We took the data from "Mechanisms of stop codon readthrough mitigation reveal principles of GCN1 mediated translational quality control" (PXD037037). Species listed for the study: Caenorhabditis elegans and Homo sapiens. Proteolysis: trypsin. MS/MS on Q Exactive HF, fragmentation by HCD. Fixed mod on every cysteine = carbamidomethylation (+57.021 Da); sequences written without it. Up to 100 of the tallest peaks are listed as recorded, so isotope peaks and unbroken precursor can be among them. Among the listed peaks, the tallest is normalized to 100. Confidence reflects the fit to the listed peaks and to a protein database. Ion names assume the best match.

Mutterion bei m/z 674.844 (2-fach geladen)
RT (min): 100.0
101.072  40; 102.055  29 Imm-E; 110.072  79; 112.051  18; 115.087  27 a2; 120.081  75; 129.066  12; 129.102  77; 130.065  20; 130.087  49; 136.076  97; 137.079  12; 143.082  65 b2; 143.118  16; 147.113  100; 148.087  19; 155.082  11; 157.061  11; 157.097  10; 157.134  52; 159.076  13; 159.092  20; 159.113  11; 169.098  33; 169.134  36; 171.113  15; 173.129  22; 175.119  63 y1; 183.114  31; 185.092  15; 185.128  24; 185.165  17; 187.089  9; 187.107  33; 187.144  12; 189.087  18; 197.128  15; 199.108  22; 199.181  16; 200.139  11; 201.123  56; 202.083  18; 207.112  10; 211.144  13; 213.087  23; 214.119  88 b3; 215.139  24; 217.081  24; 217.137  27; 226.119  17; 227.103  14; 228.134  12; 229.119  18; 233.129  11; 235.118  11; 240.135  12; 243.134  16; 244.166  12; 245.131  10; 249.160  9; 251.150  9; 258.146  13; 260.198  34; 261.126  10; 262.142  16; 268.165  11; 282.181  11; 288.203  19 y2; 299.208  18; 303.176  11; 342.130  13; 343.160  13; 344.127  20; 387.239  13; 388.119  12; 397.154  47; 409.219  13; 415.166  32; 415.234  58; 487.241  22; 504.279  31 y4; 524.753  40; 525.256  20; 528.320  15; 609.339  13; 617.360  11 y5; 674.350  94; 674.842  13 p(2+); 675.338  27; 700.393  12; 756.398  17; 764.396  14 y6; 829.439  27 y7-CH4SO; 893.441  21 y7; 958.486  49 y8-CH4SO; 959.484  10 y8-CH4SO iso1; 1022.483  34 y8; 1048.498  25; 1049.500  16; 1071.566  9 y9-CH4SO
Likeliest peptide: AAAIEEM[Oxidation]ISELR
ID confidence: 99%
Competing matches: none
Modified residues: oxidation on M7; Elemental formula: C56H97N15O21S; Matched intensity: 20%; Bonds covered: 9 of 11; From protein: K Homology domain-containing protein (vgln-1, Q17832); Taxon: Caenorhabditis elegans; Measured neutral mass: 1347.673 Da; Residues whose order the peaks leave open: S9-E10